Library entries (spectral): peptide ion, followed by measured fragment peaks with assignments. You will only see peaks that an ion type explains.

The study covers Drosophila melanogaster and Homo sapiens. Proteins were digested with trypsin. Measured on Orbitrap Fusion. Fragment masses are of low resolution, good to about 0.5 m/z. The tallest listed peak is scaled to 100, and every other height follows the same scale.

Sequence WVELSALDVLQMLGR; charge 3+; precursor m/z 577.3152
m/z 159.0 intensidad 18 imm W
m/z 175.1 intensidad 19 y1
m/z 232.0 intensidad 22 y2
m/z 258.1 intensidad 27 a2
m/z 345.1 intensidad 26 y3
m/z 387.1 intensidad 12 a3
m/z 415.0 intensidad 11 b3
m/z 476.1 intensidad 65 y4
m/z 477.1 intensidad 17 y4 isotope
m/z 500.2 intensidad 20 a4
m/z 586.2 intensidad 10 y5-H2O
m/z 604.2 intensidad 100 y5
m/z 605.1 intensidad 14 y5 isotope
m/z 717.3 intensidad 85 y6
m/z 718.1 intensidad 17 y6 isotope
m/z 799.2 intensidad 7 b7
m/z 816.3 intensidad 15 y7
m/z 914.4 intensidad 22 b8 or y8-NH3
m/z 931.4 intensidad 16 y8
m/z 932.4 intensidad 7 y8 isotope
Est. probability: 99%

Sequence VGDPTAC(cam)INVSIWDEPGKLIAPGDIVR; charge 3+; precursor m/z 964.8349
m/z 129.1 intensidad 5 a2
m/z 175.1 intensidad 5 y1
m/z 272.1 intensidad 14 b3
m/z 369.2 intensidad 5 b4
m/z 387.2 intensidad 12 y3
m/z 442.1 intensidad 5 a5
m/z 452.2 intensidad 7 b5-H2O
m/z 470.2 intensidad 7 b5
m/z 523.2 intensidad 7 b6-H2O
m/z 541.2 intensidad 18 b6
m/z 542.2 intensidad 6 b6 isotope
m/z 618.5 intensidad 22 y12^2+
m/z 656.3 intensidad 29 y6
m/z 657.3 intensidad 14 y6 isotope
m/z 674.0 intensidad 11 y13-H2O^2+
m/z 683.1 intensidad 10 y13^2+
m/z 701.2 intensidad 8 b7
m/z 727.4 intensidad 27 y7
m/z 728.3 intensidad 10 y7 isotope
m/z 740.5 intensidad 6 y14^2+
m/z 814.3 intensidad 7 b8
m/z 833.7 intensidad 21 y15^2+
m/z 840.5 intensidad 18 y8
m/z 841.4 intensidad 9 y8 isotope
m/z 874.7 intensidad 100 y24^3+
m/z 890.2 intensidad 9 y16^2+
m/z 912.9 intensidad 10 y25^3+
m/z 933.6 intensidad 44 y17^2+
m/z 953.5 intensidad 14 y9
m/z 954.4 intensidad 9 y9 isotope
m/z 959.0 intensidad 11 p-H2O^3+
m/z 983.2 intensidad 15 y18^2+
m/z 1027.4 intensidad 5 b10
m/z 1040.2 intensidad 56 y19^2+
m/z 1096.8 intensidad 32 y20^2+
m/z 1176.7 intensidad 41 y21^2+
m/z 1212.3 intensidad 18 y22^2+
m/z 1235.6 intensidad 12 y12
m/z 1236.6 intensidad 8 y12 isotope
Est. probability: 99%